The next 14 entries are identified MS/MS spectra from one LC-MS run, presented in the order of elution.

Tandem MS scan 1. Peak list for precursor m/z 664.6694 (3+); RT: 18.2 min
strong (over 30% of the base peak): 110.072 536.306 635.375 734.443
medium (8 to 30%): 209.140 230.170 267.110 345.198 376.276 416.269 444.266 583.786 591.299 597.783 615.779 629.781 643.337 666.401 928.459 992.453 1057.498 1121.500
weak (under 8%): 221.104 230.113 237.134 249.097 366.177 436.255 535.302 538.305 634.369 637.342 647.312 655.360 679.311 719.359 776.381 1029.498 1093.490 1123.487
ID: [TMT6plex]-DVM[Oxidation]QGTDEHVVC[Carbamidomethyl]K[TMT6plex]
Confidence in the match: 99%
Peak identities:
| m/z | ion |
|---|---|
| 110.072 | Imm-H |
| 209.140 | internal HV-CO |
| 230.170 | whole tag |
| 237.134 | internal HV |
| 249.097 | internal EH-H2O |
| 267.110 | internal EH |
| 345.198 | b1 |
| 366.177 | internal EHV |
| 376.276 | y1 |
| 416.269 | a2 |
| 436.255 | y5(2+) |
| 444.266 | b2 |
| 536.306 | y2 |
| 591.299 | b3 |
| 629.781 | b9(2+) |
| 635.375 | y3 |
| 643.337 | precursor-CH4SO(3+) |
| 655.360 | b4-CH4SO |
| 679.311 | b10(2+) |
| 719.359 | b4 |
| 734.443 | y4 |
| 776.381 | b5 |
| 928.459 | b7-CH4SO |
| 992.453 | b7 |
| 1057.498 | b8-CH4SO |
| 1121.500 | b8 |

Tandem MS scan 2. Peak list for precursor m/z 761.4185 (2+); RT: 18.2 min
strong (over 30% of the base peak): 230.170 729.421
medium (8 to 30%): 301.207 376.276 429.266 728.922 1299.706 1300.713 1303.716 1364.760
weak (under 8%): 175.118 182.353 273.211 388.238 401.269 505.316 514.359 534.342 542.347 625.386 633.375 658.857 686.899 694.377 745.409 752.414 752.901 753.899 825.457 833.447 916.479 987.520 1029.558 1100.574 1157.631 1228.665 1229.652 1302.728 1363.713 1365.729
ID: [TMT6plex]-AQLM[Oxidation]AEQEK[TMT6plex]
Confidence in the match: 99%
Peak identities:
| m/z | ion |
|---|---|
| 230.170 | whole tag |
| 273.211 | a1 |
| 301.207 | b1 |
| 376.276 | y1 |
| 401.269 | a2 |
| 429.266 | b2 |
| 505.316 | y2 |
| 514.359 | a3 |
| 542.347 | b3 |
| 625.386 | b4-CH4SO |
| 633.375 | y3 |
| 729.421 | precursor-CH4SO(2+) |
| 752.414 | precursor-H2O(2+) |
| 752.901 | precursor-NH3(2+) |
| 833.447 | y5 |
| 1157.631 | y8-CH4SO |

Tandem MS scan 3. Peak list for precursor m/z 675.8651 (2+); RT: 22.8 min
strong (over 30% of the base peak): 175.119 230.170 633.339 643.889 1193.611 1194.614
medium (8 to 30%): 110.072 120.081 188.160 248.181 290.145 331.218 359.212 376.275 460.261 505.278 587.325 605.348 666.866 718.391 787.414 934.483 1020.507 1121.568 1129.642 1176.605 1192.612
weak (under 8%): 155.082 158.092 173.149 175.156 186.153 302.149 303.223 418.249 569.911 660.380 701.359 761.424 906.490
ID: [TMT6plex]-TSSQPGFLER
Confidence in the match: 99%
Peak identities:
| m/z | ion |
|---|---|
| 120.081 | Imm-F |
| 158.092 | y1-NH3 |
| 175.119 | y1 |
| 230.170 | whole tag |
| 302.149 | internal PGF |
| 303.223 | a1 |
| 331.218 | b1 |
| 418.249 | b2 |
| 505.278 | b3 |
| 605.348 | a4 |
| 633.339 | b4 |
| 701.359 | y6-NH3 |
| 718.391 | y6 |
| 787.414 | b6 |
| 906.490 | a7 |
| 934.483 | b7 |
| 1020.507 | y9 |
| 1176.605 | b9 |

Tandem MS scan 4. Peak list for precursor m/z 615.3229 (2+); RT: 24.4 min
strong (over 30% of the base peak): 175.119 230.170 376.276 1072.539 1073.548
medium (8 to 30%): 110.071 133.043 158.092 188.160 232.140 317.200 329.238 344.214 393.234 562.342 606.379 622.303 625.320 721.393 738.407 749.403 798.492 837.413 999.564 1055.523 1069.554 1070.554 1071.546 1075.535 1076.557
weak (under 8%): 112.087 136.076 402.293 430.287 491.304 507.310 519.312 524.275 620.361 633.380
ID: [TMT6plex]-YMTITSER
Confidence in the match: 99%
Peak identities:
| m/z | ion |
|---|---|
| 112.087 | Imm-R-NH3 |
| 136.076 | Imm-Y |
| 158.092 | y1-NH3 |
| 175.119 | y1 |
| 230.170 | whole tag |
| 393.234 | b1 |
| 524.275 | b2 |
| 625.320 | b3 |
| 738.407 | b4 |
| 837.413 | y7 |
| 1055.523 | b7 |

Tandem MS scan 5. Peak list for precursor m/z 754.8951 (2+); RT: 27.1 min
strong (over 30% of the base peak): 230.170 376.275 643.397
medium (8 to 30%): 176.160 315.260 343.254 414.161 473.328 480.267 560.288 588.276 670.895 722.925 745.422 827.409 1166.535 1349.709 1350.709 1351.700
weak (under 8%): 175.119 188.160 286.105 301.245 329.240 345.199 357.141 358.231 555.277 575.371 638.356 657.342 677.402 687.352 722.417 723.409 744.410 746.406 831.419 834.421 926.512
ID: [TMT6plex]-IPC[Carbamidomethyl]AEMSDK[TMT6plex]
Confidence in the match: 90%
Peak identities:
| m/z | ion |
|---|---|
| 230.170 | whole tag |
| 315.260 | a1 |
| 343.254 | b1 |
| 376.275 | y1 |
| 1166.535 | y8 |

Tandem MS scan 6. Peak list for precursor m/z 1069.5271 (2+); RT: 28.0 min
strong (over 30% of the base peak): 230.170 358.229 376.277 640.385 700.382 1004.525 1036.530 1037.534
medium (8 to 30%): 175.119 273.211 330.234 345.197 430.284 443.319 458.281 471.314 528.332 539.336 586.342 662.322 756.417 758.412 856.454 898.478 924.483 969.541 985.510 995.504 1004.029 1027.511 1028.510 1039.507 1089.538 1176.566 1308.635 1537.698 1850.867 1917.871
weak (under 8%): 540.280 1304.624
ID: [TMT6plex]-DIQM[Oxidation]TQSPSTLSASVGDR
Confidence in the match: 90%
Peak identities:
| m/z | ion |
|---|---|
| 175.119 | y1 |
| 230.170 | whole tag |
| 345.197 | b1 |
| 430.284 | a2 |
| 458.281 | b2 |
| 586.342 | b3 |
| 898.478 | b6-CH4SO |
| 985.510 | b7-CH4SO |
| 1037.534 | precursor-CH4SO(2+) |
| 1089.538 | y11 |
| 1176.566 | y12 |
| 1304.624 | y13 |

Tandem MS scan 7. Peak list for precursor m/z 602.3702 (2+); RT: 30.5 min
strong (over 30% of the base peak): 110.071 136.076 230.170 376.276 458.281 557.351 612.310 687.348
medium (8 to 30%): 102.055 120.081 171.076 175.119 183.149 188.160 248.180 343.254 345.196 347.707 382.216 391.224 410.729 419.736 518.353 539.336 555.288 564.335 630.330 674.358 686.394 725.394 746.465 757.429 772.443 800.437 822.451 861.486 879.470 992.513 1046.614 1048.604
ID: [TMT6plex]-LDLDAAK[TMT6plex]
Confidence in the match: 99%
Peak identities:
| m/z | ion |
|---|---|
| 230.170 | whole tag |
| 343.254 | b1 |
| 376.276 | y1 |
| 458.281 | b2 |
| 518.353 | y3 |
| 686.394 | b4 |
| 746.465 | y5 |
| 757.429 | b5 |
| 861.486 | y6 |

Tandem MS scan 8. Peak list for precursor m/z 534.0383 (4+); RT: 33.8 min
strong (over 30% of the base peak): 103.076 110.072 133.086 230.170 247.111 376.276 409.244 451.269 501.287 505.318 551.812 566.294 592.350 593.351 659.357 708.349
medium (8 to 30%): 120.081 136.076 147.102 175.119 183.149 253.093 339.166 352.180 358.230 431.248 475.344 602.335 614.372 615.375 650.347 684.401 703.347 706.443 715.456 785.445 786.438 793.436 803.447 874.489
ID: [TMT6plex]-K[TMT6plex]DDLGDTNLHDYLR
Confidence in the match: 99%
Peak identities:
| m/z | ion |
|---|---|
| 110.072 | Imm-H |
| 136.076 | Imm-Y |
| 175.119 | y1 |
| 230.170 | whole tag |
| 352.180 | y5(2+) |
| 409.244 | b3(2+) |
| 451.269 | y3 |
| 551.812 | b6(2+) |
| 566.294 | y4 |
| 602.335 | b7(2+) |
| 650.347 | b8-H2O(2+) |
| 659.357 | b8(2+) |
| 703.347 | y5 |

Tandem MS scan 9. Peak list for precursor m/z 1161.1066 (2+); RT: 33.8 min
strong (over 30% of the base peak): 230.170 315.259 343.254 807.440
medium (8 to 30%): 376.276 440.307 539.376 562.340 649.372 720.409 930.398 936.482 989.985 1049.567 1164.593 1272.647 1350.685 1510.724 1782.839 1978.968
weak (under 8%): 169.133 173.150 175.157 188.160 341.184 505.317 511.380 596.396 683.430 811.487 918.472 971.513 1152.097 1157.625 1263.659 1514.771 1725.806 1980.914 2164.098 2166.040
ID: [TMT6plex]-LPVGSQC[Carbamidomethyl]SVDLESASGEK[TMT6plex]
Confidence in the match: 99%
Peak identities:
| m/z | ion |
|---|---|
| 230.170 | whole tag |
| 315.259 | a1 |
| 341.184 | internal PVGS |
| 343.254 | b1 |
| 376.276 | y1 |
| 440.307 | b2 |
| 505.317 | y2 |
| 511.380 | a3 |
| 539.376 | b3 |
| 562.340 | y3 |
| 596.396 | b4 |
| 649.372 | y4 |
| 683.430 | b5 |
| 720.409 | y5 |
| 807.440 | y6 |
| 811.487 | b6 |
| 918.472 | y7-H2O |
| 936.482 | y7 |
| 971.513 | b7 |
| 989.985 | y17(2+) |
| 1049.567 | y8 |
| 1152.097 | precursor-H2O(2+) |
| 1157.625 | b9 |
| 1164.593 | y9 |
| 1263.659 | y10 |
| 1272.647 | b10 |
| 1350.685 | y11 |
| 1510.724 | y12 |
| 1514.771 | b12 |
| 1725.806 | y14 |
| 1782.839 | y15 |
| 1978.968 | y17 |

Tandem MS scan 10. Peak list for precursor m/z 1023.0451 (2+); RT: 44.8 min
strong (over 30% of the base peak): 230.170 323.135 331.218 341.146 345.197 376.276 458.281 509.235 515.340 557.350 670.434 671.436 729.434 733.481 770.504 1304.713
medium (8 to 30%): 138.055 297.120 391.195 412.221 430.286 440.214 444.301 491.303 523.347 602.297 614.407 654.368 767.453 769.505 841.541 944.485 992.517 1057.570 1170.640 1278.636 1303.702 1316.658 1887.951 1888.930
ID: [TMT6plex]-TIAVDFASEDIYDK[TMT6plex]
Confidence in the match: 99%
Peak identities:
| m/z | ion |
|---|---|
| 230.170 | whole tag |
| 331.218 | b1 |
| 376.276 | y1 |
| 444.301 | b2 |
| 491.303 | y2 |
| 515.340 | b3 |
| 614.407 | b4 |
| 654.368 | y3 |
| 729.434 | b5 |
| 767.453 | y4 |
| 1278.636 | b10 |
| 1316.658 | y9 |

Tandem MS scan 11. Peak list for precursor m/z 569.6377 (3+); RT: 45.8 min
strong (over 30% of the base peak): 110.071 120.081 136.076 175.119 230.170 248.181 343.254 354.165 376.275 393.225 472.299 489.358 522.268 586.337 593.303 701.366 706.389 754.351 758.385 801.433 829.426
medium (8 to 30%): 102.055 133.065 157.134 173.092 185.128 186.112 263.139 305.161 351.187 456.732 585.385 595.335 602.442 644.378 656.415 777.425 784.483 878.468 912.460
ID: [TMT6plex]-LENDGATALAEAFR
Confidence in the match: 99%
Peak identities:
| m/z | ion |
|---|---|
| 102.055 | Imm-E |
| 120.081 | Imm-F |
| 157.134 | internal AL-CO |
| 173.092 | internal AT |
| 175.119 | y1 |
| 185.128 | internal AL |
| 230.170 | whole tag |
| 305.161 | y2-NH3 |
| 343.254 | b1 |
| 393.225 | y3 |
| 472.299 | b2 |
| 522.268 | y4 |
| 586.337 | b3 |
| 593.303 | y5 |
| 701.366 | b4 |
| 706.389 | y6 |
| 758.385 | b5 |
| 777.425 | y7 |
| 801.433 | a6 |
| 829.426 | b6 |
| 878.468 | y8 |
| 912.460 | b7-H2O |

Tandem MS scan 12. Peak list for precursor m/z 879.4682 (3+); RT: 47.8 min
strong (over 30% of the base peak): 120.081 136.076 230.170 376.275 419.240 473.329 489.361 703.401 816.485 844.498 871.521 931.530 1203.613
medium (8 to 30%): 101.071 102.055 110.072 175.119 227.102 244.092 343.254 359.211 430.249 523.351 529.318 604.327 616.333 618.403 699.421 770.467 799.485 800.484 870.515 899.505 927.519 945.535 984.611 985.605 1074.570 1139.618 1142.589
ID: [TMT6plex]-QM[Oxidation]VVLEEEFQNISPEELK[TMT6plex]
Confidence in the match: 99%
Peak identities:
| m/z | ion |
|---|---|
| 101.071 | Imm-Q |
| 102.055 | Imm-E |
| 120.081 | Imm-F |
| 227.102 | internal PE |
| 230.170 | whole tag |
| 376.275 | y1 |
| 489.361 | y2 |
| 604.327 | b3 |
| 618.403 | y3 |
| 703.401 | b4 |
| 816.485 | b5 |
| 844.498 | y5 |
| 927.519 | b6-H2O |
| 931.530 | y6 |
| 945.535 | b6 |
| 1074.570 | b7 |
| 1139.618 | b8-CH4SO |
| 1203.613 | b8 |

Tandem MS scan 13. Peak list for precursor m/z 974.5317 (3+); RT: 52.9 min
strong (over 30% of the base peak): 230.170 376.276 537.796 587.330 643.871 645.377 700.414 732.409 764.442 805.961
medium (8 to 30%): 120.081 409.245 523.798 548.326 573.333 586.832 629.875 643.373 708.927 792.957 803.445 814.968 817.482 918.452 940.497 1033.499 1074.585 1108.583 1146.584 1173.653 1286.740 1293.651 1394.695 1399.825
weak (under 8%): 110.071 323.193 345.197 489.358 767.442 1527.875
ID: [TMT6plex]-DK[TMT6plex]DQEVLLQTFLDDASPGDK[TMT6plex]
Confidence in the match: 99%
Peak identities:
| m/z | ion |
|---|---|
| 120.081 | Imm-F |
| 230.170 | whole tag |
| 323.193 | y4(2+) |
| 345.197 | b1 |
| 376.276 | y1 |
| 409.245 | b3(2+) |
| 537.796 | b5(2+) |
| 548.326 | y3 |
| 587.330 | b6(2+) |
| 643.871 | b7(2+) |
| 645.377 | y4 |
| 700.414 | b8(2+) |
| 732.409 | y5 |
| 764.442 | b9(2+) |
| 803.445 | y6 |
| 805.961 | b10-H2O(2+) |
| 814.968 | b10(2+) |
| 817.482 | b3 |
| 1033.499 | y8 |
| 1074.585 | b5 |
| 1146.584 | y9 |
| 1173.653 | b6 |
| 1286.740 | b7 |
| 1293.651 | y10 |
| 1394.695 | y11 |
| 1399.825 | b8 |
| 1527.875 | b9 |

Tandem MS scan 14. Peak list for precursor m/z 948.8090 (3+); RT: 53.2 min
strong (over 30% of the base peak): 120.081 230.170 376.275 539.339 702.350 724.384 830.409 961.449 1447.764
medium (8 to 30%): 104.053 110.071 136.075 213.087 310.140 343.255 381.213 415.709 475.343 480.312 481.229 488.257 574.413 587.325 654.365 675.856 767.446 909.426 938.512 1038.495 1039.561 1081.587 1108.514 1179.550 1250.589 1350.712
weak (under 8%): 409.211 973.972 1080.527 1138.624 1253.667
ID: [TMT6plex]-EEVDQMFAAFPPDVTGNLDYK[TMT6plex]
Confidence in the match: 99%
Peak identities:
| m/z | ion |
|---|---|
| 104.053 | Imm-M |
| 120.081 | Imm-F |
| 136.075 | Imm-Y |
| 213.087 | internal PD |
| 230.170 | whole tag |
| 310.140 | internal PPD |
| 376.275 | y1 |
| 409.211 | internal PPDV |
| 488.257 | b2 |
| 539.339 | y2 |
| 587.325 | b3 |
| 654.365 | y3 |
| 675.856 | y10(2+) |
| 702.350 | b4 |
| 724.384 | y11(2+) |
| 767.446 | y4 |
| 830.409 | b5 |
| 938.512 | y6 |
| 961.449 | b6 |
| 1039.561 | y7 |
| 1080.527 | a7 |
| 1108.514 | b7 |
| 1138.624 | y8 |
| 1179.550 | b8 |
| 1250.589 | b9 |
| 1253.667 | y9 |
| 1350.712 | y10 |
| 1447.764 | y11 |

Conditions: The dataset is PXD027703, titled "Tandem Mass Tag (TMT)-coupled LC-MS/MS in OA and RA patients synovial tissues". Sample source (organism): Homo sapiens. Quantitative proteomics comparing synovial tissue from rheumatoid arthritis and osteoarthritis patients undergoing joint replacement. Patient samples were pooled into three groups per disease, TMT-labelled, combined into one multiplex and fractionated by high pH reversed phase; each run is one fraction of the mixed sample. Synovial tissue lysed in SDT buffer (SDS, Tris, DTT), trypsin digestion, TMT labelling, high pH reversed-phase fractionation into fractions, LC-MS/MS on Q Exactive. Sample conditions: run type: fraction series; material: synovial tissue; mixed groups: rheumatoid arthritis pools and osteoarthritis pools; extract: high pH reversed-phase peptide fraction. Protein cleavage by trypsin. Acquired on Q Exactive with HCD.